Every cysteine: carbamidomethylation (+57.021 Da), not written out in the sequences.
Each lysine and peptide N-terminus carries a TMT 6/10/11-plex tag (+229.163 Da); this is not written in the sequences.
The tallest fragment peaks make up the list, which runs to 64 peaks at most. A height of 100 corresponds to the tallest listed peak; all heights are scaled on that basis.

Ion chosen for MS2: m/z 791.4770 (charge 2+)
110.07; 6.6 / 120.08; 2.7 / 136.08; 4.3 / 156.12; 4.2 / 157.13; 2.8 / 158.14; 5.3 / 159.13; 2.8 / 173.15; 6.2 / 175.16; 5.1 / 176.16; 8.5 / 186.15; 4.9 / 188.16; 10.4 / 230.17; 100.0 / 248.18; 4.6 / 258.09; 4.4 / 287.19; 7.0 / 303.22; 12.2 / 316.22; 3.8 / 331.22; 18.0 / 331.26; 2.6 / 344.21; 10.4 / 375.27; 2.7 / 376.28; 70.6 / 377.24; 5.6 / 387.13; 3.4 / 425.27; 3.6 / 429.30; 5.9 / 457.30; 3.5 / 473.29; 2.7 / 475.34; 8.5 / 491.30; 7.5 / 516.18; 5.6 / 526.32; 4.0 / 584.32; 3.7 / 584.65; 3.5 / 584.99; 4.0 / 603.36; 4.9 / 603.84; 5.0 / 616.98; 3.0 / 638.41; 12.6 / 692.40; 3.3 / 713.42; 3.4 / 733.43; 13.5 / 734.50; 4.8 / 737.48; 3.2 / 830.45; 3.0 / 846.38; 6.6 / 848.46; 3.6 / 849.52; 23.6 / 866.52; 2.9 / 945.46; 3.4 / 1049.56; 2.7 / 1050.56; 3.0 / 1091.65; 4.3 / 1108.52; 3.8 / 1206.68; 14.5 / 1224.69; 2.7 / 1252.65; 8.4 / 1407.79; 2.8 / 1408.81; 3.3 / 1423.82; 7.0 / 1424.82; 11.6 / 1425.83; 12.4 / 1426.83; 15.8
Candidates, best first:
* FKDLEDK | fairly confident, 95%
Modified residues: only the fixed ones
Elemental formula: C64[13C]12H123N12[15N]3O20
Theoretical neutral mass: 1580.9382 Da
Explained intensity: 48%
Backbone bonds with an ion: 5 of 6
Protein: Ubiquitin carboxyl-terminal hydrolase 14 (Usp14, Q9JMA1)
Residues: 374-380
Taxon: Mus musculus
Residues whose order the peaks leave open: L4-E5
Peaks accounted for: 230.17 is cleaved tag, 376.28 is y1, 849.52 is b3, 1206.68 is b6, 733.43 is y4, 491.30 is y2, 377.24 is b1, 603.84 is b6^2, 603.36 is y6^2, 734.50 is b2, 1091.65 is b5, 848.46 is y5, 830.45 is y5-H2O, 473.29 is y2-H2O, 120.08 is Imm-F

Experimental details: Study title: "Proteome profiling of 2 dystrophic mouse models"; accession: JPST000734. The sample was sourced from Mus musculus. Sample details: strain: C57BL/6 background; material: tibialis anterior muscle; health: mixed: healthy and Duchenne muscular dystrophy models; time: 16 weeks of age; multiplexed genotypes: wild type, mdx, mdx52 (3 mice each); fraction: IEF fraction 65. The proteins had been digested by trypsin. Instrument and fragmentation method: Q Exactive, HCD.